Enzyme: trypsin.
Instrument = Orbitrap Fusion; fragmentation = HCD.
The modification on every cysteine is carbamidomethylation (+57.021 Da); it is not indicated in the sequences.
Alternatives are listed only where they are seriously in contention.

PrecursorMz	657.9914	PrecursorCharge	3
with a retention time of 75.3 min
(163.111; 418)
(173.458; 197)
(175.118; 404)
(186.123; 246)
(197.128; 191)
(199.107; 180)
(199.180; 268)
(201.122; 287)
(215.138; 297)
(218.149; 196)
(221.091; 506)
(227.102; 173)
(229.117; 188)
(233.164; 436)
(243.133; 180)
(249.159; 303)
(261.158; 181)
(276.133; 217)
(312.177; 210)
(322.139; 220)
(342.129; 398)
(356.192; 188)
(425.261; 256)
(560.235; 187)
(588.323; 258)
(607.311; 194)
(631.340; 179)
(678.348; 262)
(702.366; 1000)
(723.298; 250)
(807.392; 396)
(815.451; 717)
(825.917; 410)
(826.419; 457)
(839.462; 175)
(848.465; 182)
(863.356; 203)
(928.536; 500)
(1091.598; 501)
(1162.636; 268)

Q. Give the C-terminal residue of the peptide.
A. That is arginine (R).

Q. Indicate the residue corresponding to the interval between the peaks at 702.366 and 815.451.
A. The distance between the peaks is 113.085, which fits the residue mass of leucine or isoleucine (L/I), 113.084.

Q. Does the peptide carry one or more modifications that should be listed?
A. Modifications to report: none.

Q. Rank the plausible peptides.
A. YGTPEDFAYLINYLHR
Estimated probability: 0.99

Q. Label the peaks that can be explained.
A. y1 (175.118) | int(TP) (199.107) | b2 (221.091) | int(PE) (227.102) | y2 (312.177) | b3 (322.139) | int(PED) (342.129) | y3 (425.261) | int(PEDFA) (560.235) | y4 (588.323) | y5 (702.366) | int(PEDFAY) (723.298) | y6 (815.451) | y13^2 (825.917) | y13^2+i (826.419) | b8-H2O (863.356) | y7 (928.536) | y8 (1091.598) | y9 (1162.636)

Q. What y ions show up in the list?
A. y1, y2, y3, y4, y5, y6, y7, y8, y9 and y13.

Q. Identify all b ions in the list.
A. b2 and b3.

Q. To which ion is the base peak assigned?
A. The annotation at m/z 702.366 is y5, which stands for the last 5 residues (NYLHR), charge 1+.